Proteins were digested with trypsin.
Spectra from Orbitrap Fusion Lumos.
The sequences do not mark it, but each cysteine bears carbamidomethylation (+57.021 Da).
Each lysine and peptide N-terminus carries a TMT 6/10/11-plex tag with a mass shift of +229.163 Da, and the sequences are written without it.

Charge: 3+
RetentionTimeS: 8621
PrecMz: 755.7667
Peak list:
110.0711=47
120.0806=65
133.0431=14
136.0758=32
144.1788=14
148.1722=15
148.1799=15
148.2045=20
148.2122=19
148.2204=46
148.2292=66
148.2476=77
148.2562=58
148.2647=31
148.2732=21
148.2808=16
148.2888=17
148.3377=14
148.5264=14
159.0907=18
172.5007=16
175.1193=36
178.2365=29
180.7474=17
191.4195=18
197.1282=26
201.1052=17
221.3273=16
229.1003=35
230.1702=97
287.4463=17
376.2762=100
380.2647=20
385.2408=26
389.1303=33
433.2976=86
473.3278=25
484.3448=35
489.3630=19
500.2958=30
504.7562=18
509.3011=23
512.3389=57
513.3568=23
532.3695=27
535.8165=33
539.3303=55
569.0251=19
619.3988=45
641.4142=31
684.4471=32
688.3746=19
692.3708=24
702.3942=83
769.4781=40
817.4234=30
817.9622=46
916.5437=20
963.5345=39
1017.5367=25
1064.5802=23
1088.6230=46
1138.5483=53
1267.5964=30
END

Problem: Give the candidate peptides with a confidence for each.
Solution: GLIQQFTAITGASESVGK (very high, 99%)

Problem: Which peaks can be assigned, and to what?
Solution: 120.0806 -> F immonium, 230.1702 -> whole tag, 376.2762 -> y1, 433.2976 -> y2, 513.3568 -> b3, 532.3695 -> y3, 619.3988 -> y4, 641.4142 -> b4, 769.4781 -> b5, 916.5437 -> b6, 963.5345 -> y8, 1064.5802 -> y9, 1088.6230 -> b8